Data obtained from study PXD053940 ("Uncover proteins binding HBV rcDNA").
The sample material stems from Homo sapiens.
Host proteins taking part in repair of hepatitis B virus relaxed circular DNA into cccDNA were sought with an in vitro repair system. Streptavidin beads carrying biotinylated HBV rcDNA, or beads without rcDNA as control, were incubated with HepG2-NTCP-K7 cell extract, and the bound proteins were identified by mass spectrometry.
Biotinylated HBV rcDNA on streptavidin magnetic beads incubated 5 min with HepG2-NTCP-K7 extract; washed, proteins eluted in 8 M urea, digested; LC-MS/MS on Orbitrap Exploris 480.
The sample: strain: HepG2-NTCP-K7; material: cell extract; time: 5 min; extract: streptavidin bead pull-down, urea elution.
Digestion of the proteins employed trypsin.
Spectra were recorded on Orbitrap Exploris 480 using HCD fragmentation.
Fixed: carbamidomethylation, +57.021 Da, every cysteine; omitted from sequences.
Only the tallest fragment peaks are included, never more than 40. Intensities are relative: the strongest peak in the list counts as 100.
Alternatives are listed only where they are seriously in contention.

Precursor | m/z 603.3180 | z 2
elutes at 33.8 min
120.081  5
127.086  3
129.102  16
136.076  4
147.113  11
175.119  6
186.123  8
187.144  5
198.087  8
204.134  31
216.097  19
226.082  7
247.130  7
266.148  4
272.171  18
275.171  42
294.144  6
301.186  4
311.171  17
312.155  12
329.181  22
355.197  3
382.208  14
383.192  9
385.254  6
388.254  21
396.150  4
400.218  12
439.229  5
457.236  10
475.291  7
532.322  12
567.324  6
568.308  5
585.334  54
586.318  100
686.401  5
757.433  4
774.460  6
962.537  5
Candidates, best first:
* ENSTAK(carb)FIPR (90%)
Mods: carbamylation on K6 | Precursor mass error: +1.2 ppm | Share of listed intensity explained: 17% | Cleavages seen: 6 of 9 | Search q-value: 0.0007 | From protein: Filamin-B (FLNB, O75369) | Residues: 1000-1009 | Observed mass: 1204.621 Da | Order taken from the database: E1-N2, S3-T4, A5-K6
Assignments: {"immonium F": 120.08, "y1": 175.12, "a2": 216.10, "b2-H2O": 226.08, "y2": 272.17, "y3": 385.25, "y4": 532.32, "y5-NH3": 686.40, "y6-NH3": 757.43, "y6": 774.46, "y8": 962.54}